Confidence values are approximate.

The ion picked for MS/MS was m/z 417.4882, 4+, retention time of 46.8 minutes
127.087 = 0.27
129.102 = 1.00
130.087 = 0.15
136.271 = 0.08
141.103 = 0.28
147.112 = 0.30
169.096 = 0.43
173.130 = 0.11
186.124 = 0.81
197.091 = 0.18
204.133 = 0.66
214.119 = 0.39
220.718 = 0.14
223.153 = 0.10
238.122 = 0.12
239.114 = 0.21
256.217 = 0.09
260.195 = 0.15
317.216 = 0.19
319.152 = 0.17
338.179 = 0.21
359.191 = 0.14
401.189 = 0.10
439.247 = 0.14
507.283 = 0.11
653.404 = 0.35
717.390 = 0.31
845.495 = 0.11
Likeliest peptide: VNVSLHTAKPGM[Oxidation]VIGK [high]
Modifications: oxidation on M12; Elemental formula: C73H127N21O21S; Theoretical neutral mass: 1665.9236 Da; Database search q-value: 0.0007; Protein: Small ribosomal subunit protein uS3 (rpsC, P0A4C3); Protein's organism: Streptococcus pneumoniae
Matched peaks:
y(1)-H2O: 129.102
y(1)-NH3: 130.087
y(1): 147.112
a(2): 186.124
b(2)-NH3: 197.091
y(2): 204.133
b(2): 214.119
int(HT): 239.114
y(3): 317.216
int(SLH): 338.179
y(7): 717.390
y(8): 845.495

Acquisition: The sample was sourced from Streptococcus pneumoniae TIGR4. The sample: strain: TIGR4; material: purified 70S ribosome; genotype: wild type; extract: in-gel trypsin digest, three gel slices. The sample was digested using trypsin. Analysis was carried out on Q Exactive HF.